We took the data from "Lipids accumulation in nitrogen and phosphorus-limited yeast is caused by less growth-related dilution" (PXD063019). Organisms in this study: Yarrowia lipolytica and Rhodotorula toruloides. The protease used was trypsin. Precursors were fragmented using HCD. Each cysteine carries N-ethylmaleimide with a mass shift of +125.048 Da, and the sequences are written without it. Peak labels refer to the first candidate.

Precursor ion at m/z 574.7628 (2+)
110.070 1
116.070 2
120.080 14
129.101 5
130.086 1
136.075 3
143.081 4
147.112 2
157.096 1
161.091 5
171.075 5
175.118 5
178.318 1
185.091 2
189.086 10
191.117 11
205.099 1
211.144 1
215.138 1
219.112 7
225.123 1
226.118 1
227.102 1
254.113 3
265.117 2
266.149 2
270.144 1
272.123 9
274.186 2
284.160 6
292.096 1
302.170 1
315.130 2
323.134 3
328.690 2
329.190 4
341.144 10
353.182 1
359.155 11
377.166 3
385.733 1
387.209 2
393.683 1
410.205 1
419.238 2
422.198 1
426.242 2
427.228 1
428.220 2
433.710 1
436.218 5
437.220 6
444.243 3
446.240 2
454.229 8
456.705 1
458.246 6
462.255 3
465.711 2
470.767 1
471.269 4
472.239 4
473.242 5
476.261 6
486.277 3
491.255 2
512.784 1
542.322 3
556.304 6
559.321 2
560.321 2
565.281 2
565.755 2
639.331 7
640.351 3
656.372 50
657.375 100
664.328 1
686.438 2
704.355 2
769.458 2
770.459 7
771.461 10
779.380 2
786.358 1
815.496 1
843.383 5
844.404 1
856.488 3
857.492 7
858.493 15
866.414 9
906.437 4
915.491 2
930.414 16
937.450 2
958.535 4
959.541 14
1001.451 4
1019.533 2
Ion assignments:
y1: 175.118
y3: 419.238
y4: 476.261
y5: 639.331
y6: 786.358
y6 2+: 393.683
y7: 843.383
y7 2+: 422.198
y8: 930.414
y8 2+: 465.711
y9: 1001.451
b2: 219.112
y7-CH4SO: 779.380
y8-CH4SO: 866.414
y8-CH4SO 2+: 433.710
y8-H2O 2+: 456.705
y9-CH4SO: 937.450
a2: 191.117
p-H2O 2+: 565.755
Imm-F: 120.080
Imm-Y: 136.075
Best candidate: FASGM(ox)YGPFR [0.99]
PTMs: oxidation on M5 | Elemental formula: C53H73N13O14S | Observed mass: 1147.511 Da | Order not fixed by the main ion series: P8-F9